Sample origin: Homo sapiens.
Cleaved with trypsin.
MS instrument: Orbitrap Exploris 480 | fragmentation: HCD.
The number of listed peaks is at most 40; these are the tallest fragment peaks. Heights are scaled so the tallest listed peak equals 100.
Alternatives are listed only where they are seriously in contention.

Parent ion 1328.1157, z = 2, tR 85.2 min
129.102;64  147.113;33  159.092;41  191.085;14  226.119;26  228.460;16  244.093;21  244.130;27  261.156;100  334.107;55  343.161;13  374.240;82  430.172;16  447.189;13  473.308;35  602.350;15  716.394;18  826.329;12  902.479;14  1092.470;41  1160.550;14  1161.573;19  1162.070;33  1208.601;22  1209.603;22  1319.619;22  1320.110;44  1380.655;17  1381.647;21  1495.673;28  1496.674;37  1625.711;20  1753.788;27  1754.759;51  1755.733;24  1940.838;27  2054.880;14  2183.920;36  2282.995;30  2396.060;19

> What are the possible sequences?
  SMDLSEYIIRGDDEEWNEVLNK, secure, 99%

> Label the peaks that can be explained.
147.113 → y1 +K
261.156 → y2 +N
374.240 → y3 +L
473.308 → y4 +V
602.350 → y5 +E
716.394 → y6 +N
902.479 → y7 +W
1160.550 → y9 +EE
1161.573 → y19++
334.107 → b3 +SMD
447.189 → b4 +L
826.329 → b7 +SEY
1208.601 → b10 +IIR
1380.655 → b12 +GD
1495.673 → b13 +D
129.102 → y1-H2O
244.130 → y2-NH3
191.085 → a2
244.093 → int(NE)
343.161 → int(NEV)
430.172 → int(EWN)
159.092 → imm. W
1162.070 → y19++ 13C
1209.603 → b10 13C
1381.647 → b12 13C
1496.674 → b13 13C